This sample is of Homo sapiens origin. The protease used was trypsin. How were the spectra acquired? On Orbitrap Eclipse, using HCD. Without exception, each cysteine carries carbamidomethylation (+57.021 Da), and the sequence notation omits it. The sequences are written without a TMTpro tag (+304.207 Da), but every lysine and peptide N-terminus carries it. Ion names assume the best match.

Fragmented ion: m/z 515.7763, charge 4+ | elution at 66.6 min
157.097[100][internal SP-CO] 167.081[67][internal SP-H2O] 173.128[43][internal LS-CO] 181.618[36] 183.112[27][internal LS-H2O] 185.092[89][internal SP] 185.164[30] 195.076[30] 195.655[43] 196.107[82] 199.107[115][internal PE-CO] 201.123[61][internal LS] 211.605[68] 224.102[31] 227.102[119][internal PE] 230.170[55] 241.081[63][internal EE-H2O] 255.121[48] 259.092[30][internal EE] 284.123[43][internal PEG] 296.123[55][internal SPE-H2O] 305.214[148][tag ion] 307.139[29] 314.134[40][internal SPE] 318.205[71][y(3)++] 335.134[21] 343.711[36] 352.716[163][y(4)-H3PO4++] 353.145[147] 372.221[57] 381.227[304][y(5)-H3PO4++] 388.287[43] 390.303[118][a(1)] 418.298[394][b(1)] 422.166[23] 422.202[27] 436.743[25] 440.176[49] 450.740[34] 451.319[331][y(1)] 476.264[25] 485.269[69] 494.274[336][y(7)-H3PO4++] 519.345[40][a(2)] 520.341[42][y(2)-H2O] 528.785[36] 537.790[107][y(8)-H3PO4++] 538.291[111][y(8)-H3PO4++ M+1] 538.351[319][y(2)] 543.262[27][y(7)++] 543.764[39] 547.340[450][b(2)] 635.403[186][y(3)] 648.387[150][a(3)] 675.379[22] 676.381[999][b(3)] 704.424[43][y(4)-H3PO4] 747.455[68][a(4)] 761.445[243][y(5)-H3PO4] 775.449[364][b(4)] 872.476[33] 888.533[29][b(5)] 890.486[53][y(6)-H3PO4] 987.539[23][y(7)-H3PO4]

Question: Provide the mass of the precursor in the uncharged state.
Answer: Applying (m/z − 1.00728) × 4 yields 2059.076 Da.

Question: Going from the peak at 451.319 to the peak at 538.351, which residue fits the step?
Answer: The interval measures 87.032 and matches serine (S), residue mass 87.032.

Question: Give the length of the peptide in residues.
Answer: Residue count: 13.

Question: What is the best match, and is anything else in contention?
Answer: IEEVLSPEGS(ph)PSK, probability 0.99